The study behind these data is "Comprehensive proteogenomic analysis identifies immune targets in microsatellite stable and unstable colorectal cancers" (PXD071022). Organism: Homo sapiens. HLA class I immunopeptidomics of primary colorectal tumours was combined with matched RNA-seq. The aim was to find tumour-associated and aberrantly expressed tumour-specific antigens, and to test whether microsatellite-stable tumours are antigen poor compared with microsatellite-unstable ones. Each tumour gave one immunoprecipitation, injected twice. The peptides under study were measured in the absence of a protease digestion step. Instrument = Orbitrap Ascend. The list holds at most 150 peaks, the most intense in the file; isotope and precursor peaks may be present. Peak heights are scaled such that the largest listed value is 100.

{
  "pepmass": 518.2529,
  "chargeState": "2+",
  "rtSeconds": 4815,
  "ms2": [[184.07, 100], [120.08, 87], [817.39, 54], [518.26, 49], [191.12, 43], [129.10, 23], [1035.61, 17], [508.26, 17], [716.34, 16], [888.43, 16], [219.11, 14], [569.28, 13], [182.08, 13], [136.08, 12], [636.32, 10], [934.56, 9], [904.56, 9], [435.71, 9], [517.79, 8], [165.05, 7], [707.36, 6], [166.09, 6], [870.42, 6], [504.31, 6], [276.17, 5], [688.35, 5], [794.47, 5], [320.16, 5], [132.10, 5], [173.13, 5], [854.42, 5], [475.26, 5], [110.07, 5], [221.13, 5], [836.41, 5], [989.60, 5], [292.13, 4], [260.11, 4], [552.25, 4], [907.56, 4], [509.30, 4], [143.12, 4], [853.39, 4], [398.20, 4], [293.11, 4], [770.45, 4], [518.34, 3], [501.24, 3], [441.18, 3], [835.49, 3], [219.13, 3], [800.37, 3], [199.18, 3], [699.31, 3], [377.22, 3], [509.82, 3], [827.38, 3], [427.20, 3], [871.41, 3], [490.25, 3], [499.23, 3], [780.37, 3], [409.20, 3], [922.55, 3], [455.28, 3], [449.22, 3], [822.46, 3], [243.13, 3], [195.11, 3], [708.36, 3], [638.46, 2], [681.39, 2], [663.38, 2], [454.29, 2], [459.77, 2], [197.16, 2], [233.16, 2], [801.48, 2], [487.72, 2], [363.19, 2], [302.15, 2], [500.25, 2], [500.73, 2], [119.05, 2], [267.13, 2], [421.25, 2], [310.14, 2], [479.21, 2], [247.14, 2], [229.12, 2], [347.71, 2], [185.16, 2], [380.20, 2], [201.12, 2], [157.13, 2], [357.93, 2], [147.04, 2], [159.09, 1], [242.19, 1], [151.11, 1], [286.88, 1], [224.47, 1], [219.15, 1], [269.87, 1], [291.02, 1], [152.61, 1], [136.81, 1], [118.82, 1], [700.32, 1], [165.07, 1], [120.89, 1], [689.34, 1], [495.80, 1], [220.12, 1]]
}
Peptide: FATFKMQY [almost certain]
Molecular formula: C50H70N10O12S | Calculated monoisotopic mass: 1034.4895 Da | Share of listed intensity explained: 45% | Bond coverage: 7 of 7 | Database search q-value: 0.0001 | Protein: WD repeat-containing protein 82 (WDR82, Q6UXN9) | Residues: 184-191 | Protein's organism: Homo sapiens | Precursor neutral mass: 1034.491 Da | Order not shown by the fragments: none
Ions assigned: 120.08: imm F | 136.08: imm Y | 182.08: y1 | 191.12: a2 | 219.11: b2 | 220.12: b2 M+1 | 260.11: internal MQ | 276.17: internal FK | 292.13: y2-H2O | 293.11: y2-NH3 | 302.15: b3-H2O | 310.14: y2 | 320.16: b3 | 377.22: internal TFK | 409.20: y6 2+ | 435.71: y7-H2O 2+ | 441.18: y3 | 449.22: b4-H2O | 508.26: internal TFKM | 552.25: y4-NH3 | 569.28: y4 | 699.31: y5-NH3 | 700.32: y5-NH3 M+1 | 716.34: y5 | 800.37: y6-NH3 | 817.39: y6 | 836.41: b7-H2O | 854.42: b7 | 870.42: y7-H2O | 888.43: y7
Looks chimeric with: KLLAVIHEL (2+, m/z 518.33): 132.10: y1 | 242.19: b2 | 398.20: y3 | 638.46: b6 | 681.39: y6 | 794.47: y7 | 904.56: b8 | 907.56: y8